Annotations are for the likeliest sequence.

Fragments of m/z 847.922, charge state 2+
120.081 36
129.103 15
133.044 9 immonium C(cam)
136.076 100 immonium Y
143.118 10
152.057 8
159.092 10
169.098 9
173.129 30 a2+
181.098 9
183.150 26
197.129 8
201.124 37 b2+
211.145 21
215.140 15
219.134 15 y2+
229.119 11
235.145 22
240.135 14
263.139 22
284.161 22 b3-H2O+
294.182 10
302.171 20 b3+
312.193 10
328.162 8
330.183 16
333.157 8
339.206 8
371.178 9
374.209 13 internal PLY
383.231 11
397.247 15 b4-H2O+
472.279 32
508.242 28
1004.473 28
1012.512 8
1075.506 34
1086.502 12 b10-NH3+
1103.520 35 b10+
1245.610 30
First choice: SITIANQTNC[Carbamidomethyl]PLYVT
Certainty: fair
Measured neutral mass: 1693.829 Da

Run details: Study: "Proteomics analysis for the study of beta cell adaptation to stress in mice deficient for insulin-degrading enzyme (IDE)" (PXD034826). In terms of species, the sample is from Mus musculus. Recorded for this sample: strain: NOD; material: pancreatic islets. The peptides result from digestion with trypsin. Instrument = timsTOF. The software merged each recognised isotope cluster into one peak at charge 1.